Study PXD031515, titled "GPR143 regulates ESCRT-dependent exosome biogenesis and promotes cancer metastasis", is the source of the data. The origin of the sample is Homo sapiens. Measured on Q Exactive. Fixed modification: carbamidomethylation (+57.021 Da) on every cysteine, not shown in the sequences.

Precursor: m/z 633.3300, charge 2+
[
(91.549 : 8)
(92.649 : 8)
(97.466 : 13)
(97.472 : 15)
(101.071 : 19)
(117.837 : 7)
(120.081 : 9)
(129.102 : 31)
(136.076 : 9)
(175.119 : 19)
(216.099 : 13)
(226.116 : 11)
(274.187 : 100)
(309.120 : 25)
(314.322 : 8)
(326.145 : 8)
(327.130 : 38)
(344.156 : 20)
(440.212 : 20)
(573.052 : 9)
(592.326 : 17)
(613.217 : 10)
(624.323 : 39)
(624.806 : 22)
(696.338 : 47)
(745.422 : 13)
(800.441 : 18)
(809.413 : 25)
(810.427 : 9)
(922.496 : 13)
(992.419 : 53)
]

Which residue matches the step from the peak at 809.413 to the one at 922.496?
The peaks are 113.083 apart, matching leucine or isoleucine (L/I) with residue mass 113.084.

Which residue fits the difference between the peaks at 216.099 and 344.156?
The spacing of 128.057 matches glutamine (Q), whose residue mass is 128.059.

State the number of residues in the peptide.
11 amino acid residues.

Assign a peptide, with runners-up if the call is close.
  QSQLLSSM[Oxidation]LSR, probability 0.99

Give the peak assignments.
a1 101.071, y1 175.119, b2 216.099, b3-H2O 326.145, b3-NH3 327.130, b3 344.156, b4-NH3 440.212, p-H2O²⁺ 624.323, p-NH3²⁺ 624.806, y6 696.338, y7-CH4SO 745.422, y7 809.413, y7 iso1 810.427, y8 922.496

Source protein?
Ras-associating and dilute domain-containing protein (RADIL, Q96JH8), residues 20 to 30.

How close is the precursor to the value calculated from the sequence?
The calculated m/z comes out at 633.3295, for an error of +0.7 ppm.